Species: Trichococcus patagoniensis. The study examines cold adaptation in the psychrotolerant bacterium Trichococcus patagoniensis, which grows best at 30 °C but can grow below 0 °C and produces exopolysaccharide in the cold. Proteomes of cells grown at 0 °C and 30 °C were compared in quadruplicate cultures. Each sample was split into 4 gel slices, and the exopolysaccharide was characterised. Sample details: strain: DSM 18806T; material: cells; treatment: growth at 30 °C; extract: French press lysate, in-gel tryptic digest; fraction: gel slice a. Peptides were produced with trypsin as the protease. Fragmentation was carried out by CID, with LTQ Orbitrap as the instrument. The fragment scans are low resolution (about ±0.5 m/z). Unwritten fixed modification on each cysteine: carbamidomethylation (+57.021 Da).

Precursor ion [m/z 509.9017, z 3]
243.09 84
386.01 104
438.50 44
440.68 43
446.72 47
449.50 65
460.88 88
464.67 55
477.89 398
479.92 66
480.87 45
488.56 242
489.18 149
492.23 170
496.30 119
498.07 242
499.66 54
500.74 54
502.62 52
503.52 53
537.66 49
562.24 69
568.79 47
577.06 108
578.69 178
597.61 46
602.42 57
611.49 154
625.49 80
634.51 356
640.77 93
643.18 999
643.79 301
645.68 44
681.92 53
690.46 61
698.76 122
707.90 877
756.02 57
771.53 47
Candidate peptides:
1. IEEM(+15.99)THSVGHSER - confident
Formula: C61H98N20O24S
Precursor mass error: +3.2 ppm
Bonds covered: 4 of 12
Protein match: Valine--tRNA ligase (valS, A0A2T5IR62)
Location: 338-350
Measured neutral mass: 1526.683 Da
Fragment ions: 771.53: y7; 386.01: y7++; 578.69: y10++; 643.18: y11++; 707.90: y12++; 243.09: b2; 496.30: y9-H2O++; 634.51: y11-H2O++; 698.76: y12-H2O++